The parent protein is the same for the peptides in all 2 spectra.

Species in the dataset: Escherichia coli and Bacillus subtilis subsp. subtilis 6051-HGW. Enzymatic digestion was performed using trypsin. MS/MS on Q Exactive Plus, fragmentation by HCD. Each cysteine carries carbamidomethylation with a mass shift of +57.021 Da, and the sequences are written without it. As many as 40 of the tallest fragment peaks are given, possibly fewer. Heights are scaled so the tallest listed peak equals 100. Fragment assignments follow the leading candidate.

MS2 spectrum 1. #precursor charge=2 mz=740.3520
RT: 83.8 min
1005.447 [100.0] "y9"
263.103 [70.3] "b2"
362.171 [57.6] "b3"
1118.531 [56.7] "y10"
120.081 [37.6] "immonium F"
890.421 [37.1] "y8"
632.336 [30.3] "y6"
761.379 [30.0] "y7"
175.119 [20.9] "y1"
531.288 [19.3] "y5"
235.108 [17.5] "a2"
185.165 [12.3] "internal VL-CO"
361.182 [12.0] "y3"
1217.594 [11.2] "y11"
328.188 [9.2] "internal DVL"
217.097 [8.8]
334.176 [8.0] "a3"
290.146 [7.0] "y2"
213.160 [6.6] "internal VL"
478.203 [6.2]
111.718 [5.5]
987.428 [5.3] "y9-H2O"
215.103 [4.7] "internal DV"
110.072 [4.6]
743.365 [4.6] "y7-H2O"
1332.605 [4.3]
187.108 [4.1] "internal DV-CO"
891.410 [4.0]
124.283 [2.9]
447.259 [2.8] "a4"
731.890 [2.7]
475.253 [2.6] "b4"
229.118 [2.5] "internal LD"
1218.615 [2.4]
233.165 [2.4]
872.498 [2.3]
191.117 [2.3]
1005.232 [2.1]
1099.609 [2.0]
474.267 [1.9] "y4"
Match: FDVLDEETGLADR
Est. probability: 0.99

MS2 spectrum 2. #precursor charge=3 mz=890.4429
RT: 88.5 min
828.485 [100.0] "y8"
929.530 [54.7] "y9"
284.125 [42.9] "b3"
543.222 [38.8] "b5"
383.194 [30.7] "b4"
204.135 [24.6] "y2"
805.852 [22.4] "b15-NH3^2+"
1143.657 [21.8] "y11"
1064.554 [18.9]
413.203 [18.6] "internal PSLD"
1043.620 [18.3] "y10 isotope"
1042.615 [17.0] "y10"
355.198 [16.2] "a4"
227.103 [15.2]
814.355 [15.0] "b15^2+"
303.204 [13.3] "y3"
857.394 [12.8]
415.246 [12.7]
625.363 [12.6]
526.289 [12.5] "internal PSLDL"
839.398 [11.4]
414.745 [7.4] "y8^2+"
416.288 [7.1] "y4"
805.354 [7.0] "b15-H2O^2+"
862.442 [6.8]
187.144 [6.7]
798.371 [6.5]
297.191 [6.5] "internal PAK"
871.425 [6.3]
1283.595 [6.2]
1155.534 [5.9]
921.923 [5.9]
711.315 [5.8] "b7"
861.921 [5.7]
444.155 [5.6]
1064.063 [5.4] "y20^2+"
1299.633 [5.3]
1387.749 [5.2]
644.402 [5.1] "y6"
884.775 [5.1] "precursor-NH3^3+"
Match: PGEVCPAKWEEGGETLTPSLDLVGK
Est. probability: 0.99

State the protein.
Alkyl hydroperoxide reductase C (ahpC, P80239, Bacillus subtilis).

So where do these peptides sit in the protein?
FDVLDEETGLADR (108-120), PGEVCPAKWEEGGETLTPSLDLVGK (162-186).

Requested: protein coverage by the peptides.
covered=38; length=187 residues; coverage=20%